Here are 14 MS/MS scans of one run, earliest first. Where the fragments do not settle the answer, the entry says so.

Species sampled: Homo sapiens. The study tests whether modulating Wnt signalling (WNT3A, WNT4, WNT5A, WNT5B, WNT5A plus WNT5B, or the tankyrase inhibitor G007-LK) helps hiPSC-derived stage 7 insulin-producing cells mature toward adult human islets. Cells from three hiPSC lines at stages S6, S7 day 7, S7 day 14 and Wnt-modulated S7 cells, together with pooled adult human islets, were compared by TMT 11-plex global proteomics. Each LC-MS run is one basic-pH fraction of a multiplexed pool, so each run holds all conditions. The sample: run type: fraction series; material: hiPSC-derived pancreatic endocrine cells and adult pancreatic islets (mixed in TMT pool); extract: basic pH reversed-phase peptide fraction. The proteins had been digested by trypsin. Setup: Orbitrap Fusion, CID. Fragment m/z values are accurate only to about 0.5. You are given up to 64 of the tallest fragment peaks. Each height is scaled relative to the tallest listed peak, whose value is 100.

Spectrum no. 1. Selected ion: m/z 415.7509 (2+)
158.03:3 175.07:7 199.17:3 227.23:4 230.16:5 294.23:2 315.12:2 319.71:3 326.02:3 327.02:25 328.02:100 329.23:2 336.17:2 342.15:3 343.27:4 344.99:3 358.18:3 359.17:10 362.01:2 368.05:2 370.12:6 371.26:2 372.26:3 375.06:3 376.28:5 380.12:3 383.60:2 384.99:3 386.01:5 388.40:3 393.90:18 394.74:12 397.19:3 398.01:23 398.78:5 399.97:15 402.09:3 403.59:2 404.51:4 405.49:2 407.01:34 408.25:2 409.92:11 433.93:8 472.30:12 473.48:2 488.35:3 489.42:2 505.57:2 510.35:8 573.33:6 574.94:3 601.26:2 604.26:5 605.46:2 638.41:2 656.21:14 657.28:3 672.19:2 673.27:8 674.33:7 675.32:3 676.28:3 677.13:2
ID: unknown

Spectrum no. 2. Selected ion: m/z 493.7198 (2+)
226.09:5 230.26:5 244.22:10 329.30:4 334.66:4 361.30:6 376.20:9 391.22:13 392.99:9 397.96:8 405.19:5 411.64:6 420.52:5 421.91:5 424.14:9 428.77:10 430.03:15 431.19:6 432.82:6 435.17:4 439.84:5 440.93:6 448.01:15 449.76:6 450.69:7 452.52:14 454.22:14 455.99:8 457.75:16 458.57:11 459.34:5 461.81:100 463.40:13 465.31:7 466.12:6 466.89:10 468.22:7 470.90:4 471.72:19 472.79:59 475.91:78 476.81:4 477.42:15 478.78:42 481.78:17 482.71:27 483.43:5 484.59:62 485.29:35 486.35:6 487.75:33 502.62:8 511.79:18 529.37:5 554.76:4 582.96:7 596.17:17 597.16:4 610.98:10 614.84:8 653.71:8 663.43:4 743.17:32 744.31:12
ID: no reliable match

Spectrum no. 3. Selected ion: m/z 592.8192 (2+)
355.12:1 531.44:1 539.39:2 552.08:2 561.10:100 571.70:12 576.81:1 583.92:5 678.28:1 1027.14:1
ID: (tmt)-STLM(ox)FGQR
Conf.: fairly confident, 90%
Precursor error: +1.4 ppm
Intensity explained: 5%
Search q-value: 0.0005
Order not shown by the fragments: S1-M4, F5-R8
Marked peaks: 678.28 (b(4)+), 583.92 (precursor-H2O++)

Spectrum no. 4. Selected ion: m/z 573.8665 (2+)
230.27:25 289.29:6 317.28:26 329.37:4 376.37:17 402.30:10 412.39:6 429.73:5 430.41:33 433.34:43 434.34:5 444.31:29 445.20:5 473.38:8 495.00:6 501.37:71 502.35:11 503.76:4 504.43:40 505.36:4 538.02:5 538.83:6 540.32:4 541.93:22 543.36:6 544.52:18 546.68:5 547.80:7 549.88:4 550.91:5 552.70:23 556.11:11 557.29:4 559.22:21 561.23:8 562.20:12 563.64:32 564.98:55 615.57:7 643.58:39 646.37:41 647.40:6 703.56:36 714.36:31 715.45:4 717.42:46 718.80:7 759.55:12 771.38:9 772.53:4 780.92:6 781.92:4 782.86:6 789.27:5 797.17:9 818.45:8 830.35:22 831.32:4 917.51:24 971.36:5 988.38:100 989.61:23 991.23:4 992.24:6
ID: (tmt)-SLAAAAGK(tmt)
Conf.: fairly confident, 85%
Precursor error: +0.9 ppm
Intensity explained: 50%
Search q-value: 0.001
Organism: Homo sapiens
Order not shown by the fragments: none
Marked peaks: 376.37 (y(1)+), 433.34 (y(2)+), 504.43 (y(3)+), 646.37 (y(5)+), 717.42 (y(6)+), 830.35 (y(7)+), 317.28 (b(1)+), 430.41 (b(2)+), 501.37 (b(3)+), 643.58 (b(5)+), 714.36 (b(6)+), 771.38 (b(7)+), 412.39 (b(2)-H2O+), 289.29 (a(1)+), 402.30 (a(2)+), 473.38 (a(3)+), 564.98 (precursor-H2O++), 434.34 (y(2)+ isotope), 502.35 (b(3)+ isotope), 505.36 (y(3)+ isotope), 647.40 (y(5)+ isotope), 715.45 (b(6)+ isotope), 772.53 (b(7)+ isotope), 831.32 (y(7)+ isotope)

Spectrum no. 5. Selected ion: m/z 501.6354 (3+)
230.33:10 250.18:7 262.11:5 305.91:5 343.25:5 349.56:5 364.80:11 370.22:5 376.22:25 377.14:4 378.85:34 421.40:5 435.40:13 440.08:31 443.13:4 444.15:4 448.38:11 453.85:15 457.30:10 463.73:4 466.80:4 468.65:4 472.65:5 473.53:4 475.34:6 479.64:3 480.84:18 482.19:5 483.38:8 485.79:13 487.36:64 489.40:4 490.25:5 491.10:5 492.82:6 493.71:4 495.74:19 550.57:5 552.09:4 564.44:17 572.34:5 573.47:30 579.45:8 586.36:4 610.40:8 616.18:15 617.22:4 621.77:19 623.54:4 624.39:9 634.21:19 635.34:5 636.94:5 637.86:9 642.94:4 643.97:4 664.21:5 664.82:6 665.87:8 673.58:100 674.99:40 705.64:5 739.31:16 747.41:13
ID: (tmt)-LRQELEEK(tmt)
Conf.: tentative, 55%
Marked peaks: 376.22 (y(1)+), 634.21 (y(3)+), 747.41 (y(4)+), 343.25 (b(1)+), 378.85 (b(4)++), 435.40 (b(5)++), 564.44 (b(7)++), 610.40 (b(3)-NH3+), 495.74 (precursor-H2O+++), 377.14 (y(1)+ isotope), 635.34 (y(3)+ isotope)

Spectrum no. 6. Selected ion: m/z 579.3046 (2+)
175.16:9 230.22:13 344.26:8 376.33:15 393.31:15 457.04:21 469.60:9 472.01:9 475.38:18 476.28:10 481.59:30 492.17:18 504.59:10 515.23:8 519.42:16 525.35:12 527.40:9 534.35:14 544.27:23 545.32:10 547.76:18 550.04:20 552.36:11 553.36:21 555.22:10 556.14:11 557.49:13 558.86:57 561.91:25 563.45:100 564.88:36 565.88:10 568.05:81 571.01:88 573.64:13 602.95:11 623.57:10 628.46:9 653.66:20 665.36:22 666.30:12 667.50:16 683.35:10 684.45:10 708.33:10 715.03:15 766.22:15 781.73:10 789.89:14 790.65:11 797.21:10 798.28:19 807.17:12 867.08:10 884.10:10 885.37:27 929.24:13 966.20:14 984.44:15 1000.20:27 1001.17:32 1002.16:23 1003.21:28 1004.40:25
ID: (tmt)-YC(cam)LMSVR
Conf.: fairly confident, 90%
Precursor error: +0.9 ppm
Intensity explained: 7%
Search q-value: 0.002
Order not shown by the fragments: S5-V6
Marked peaks: 175.16 (y(1)+), 492.17 (y(4)+), 393.31 (b(1)+), 553.36 (b(2)+), 797.21 (b(4)+), 525.35 (a(2)+)

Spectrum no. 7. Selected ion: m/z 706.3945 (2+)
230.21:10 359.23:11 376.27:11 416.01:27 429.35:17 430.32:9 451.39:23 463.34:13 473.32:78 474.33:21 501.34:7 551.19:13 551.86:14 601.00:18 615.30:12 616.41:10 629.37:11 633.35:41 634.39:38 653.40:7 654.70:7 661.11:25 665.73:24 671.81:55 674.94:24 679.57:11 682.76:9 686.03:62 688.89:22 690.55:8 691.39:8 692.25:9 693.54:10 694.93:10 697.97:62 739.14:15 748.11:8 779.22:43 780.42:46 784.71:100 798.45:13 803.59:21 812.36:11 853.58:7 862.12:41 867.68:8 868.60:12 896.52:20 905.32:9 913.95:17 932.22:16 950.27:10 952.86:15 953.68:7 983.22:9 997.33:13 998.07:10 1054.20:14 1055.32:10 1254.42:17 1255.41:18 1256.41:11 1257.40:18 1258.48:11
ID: (tmt)-EASFDGISK(tmt)
Conf.: leaning, 65%
Marked peaks: 376.27 (y(1)+), 463.34 (y(2)+), 633.35 (y(4)+), 359.23 (b(1)+), 779.22 (b(5)+)

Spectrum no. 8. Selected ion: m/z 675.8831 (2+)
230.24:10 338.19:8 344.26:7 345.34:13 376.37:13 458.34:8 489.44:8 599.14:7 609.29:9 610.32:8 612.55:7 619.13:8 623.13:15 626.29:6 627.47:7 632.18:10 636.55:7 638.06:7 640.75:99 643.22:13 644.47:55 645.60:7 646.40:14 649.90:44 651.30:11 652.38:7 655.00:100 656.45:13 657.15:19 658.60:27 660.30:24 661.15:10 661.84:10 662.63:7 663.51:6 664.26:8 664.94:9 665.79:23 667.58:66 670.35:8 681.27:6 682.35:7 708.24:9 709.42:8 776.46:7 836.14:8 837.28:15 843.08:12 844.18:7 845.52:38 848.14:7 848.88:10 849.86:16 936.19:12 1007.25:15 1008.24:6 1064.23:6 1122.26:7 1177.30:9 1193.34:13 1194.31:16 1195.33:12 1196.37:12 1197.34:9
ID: (tmt)-DYTVQVQLR
Conf.: tentative, 40%
Marked peaks: 643.22 (y(5)+), 609.29 (b(3)+), 708.24 (b(4)+), 836.14 (b(5)+), 626.29 (y(5)-NH3+), 667.58 (precursor-NH3++)

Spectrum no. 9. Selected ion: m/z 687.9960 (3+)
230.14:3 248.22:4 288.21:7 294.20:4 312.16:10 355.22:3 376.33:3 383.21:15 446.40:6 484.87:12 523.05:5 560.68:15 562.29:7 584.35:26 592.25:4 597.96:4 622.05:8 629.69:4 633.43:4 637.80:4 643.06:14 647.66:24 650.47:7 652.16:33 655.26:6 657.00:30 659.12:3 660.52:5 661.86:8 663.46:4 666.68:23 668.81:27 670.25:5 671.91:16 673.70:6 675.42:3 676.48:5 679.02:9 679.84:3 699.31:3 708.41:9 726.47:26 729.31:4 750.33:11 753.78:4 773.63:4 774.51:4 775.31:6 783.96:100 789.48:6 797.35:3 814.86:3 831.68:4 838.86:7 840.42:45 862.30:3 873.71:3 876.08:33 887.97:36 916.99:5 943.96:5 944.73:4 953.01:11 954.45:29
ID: none found

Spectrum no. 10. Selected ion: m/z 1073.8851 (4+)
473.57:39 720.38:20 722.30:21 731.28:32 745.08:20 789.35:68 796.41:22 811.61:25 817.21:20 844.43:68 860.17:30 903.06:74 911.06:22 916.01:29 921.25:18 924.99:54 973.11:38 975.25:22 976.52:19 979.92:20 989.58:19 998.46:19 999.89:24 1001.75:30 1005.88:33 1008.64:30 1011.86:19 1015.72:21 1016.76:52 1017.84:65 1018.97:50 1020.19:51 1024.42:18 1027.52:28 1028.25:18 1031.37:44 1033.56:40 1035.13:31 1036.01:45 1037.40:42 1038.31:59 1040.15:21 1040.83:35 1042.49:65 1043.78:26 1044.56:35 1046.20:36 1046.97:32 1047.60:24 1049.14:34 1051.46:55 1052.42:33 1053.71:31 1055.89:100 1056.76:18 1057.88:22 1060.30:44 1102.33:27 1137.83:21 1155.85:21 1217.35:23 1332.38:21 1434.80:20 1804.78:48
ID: unassigned

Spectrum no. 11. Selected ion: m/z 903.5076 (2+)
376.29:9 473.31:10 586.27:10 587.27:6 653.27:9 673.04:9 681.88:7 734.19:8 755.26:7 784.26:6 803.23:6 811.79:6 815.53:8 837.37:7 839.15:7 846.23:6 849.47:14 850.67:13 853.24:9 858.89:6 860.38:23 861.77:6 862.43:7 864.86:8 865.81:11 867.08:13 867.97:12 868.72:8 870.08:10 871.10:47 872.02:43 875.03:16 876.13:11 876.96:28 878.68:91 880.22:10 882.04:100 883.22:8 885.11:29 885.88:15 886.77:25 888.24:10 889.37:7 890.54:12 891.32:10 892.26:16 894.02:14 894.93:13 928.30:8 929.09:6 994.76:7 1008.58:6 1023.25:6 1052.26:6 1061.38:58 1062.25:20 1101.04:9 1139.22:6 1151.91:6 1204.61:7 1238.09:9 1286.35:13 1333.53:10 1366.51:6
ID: (tmt)-TEIQNIEFEPK(tmt)
Conf.: fairly confident, 90%
Precursor error: +1.7 ppm
Intensity explained: 17%
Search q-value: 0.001
Organism: Homo sapiens
Order not shown by the fragments: T1-N5, E7-F8
Marked peaks: 376.29 (y(1)+), 473.31 (y(2)+), 878.68 (y(5)+), 815.53 (b(5)+), 1204.61 (b(8)+), 1333.53 (b(9)+), 860.38 (y(5)-H2O+)

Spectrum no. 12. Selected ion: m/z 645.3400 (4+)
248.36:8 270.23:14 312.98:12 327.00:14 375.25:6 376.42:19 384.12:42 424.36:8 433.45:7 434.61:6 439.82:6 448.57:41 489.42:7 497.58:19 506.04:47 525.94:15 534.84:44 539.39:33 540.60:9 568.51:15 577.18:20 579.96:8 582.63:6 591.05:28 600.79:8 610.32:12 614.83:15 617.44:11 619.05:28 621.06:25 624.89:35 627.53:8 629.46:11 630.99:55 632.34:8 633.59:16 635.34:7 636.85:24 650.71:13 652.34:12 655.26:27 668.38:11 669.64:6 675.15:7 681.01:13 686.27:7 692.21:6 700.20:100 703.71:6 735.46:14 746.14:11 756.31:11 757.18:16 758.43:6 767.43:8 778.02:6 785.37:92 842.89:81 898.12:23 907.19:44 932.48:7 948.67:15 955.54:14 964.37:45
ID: unknown

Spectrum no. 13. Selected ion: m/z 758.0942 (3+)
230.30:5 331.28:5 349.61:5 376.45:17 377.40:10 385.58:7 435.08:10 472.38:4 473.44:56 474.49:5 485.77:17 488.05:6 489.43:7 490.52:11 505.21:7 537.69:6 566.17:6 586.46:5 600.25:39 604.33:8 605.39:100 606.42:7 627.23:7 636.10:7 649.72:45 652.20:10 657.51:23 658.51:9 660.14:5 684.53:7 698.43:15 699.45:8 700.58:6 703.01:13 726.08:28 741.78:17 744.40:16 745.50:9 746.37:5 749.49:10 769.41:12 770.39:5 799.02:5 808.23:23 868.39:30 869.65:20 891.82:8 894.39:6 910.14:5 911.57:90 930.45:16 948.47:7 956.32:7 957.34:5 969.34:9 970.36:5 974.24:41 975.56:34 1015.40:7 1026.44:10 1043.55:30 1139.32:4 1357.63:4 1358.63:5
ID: unknown

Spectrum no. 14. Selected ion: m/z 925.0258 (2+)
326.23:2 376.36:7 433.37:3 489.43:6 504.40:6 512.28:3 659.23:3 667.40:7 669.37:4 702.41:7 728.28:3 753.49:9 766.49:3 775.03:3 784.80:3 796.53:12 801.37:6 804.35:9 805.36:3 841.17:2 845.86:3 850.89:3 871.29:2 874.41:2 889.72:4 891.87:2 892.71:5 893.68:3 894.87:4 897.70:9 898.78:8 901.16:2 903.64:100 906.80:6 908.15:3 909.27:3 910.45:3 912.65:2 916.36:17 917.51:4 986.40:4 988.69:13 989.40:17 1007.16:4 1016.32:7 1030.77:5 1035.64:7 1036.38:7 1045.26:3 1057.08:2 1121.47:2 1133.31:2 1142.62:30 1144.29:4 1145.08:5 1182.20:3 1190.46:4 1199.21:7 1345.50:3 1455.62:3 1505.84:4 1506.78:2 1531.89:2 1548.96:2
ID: (tmt)-AMC(cam)ALLNSGGGVIK(tmt)
Conf.: tentative, 40%
Marked peaks: 376.36 (y(1)+), 489.43 (y(2)+), 702.41 (y(5)+), 1548.96 (y(13)+), 775.03 (y(13)++), 889.72 (b(6)+), 1531.89 (y(13)-NH3+), 916.36 (precursor-H2O++)